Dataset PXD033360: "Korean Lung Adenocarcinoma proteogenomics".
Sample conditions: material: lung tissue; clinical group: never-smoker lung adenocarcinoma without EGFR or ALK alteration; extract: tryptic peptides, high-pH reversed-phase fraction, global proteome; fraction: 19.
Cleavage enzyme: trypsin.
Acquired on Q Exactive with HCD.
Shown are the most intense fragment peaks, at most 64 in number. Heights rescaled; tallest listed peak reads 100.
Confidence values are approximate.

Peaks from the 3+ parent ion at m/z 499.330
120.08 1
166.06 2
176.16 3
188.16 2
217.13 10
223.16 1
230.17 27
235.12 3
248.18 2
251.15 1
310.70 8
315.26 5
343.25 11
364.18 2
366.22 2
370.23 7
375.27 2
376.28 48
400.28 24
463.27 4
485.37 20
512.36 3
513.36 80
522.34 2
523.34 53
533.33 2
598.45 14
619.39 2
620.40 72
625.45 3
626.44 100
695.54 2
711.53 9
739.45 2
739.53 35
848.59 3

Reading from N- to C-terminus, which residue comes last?
That is lysine (K).

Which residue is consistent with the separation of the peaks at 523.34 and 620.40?
Gap 97.06: proline (P), residue mass 97.05.

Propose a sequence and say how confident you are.
(+229.16)-LGLLLHPFK(+229.16)
Match probability: 99%

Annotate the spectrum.
imm F: 120.08
LH-28 internal: 223.16
cleaved tag: 230.17
HP internal: 235.12
LH internal: 251.15
y3^2+: 310.70
a1: 315.26
b1: 343.25
y1: 376.28
b2: 400.28
a3: 485.37
b3: 513.36
y2: 523.34
a4: 598.45
y3: 620.40
b4: 626.44
a5: 711.53
y4-18: 739.45
b5: 739.53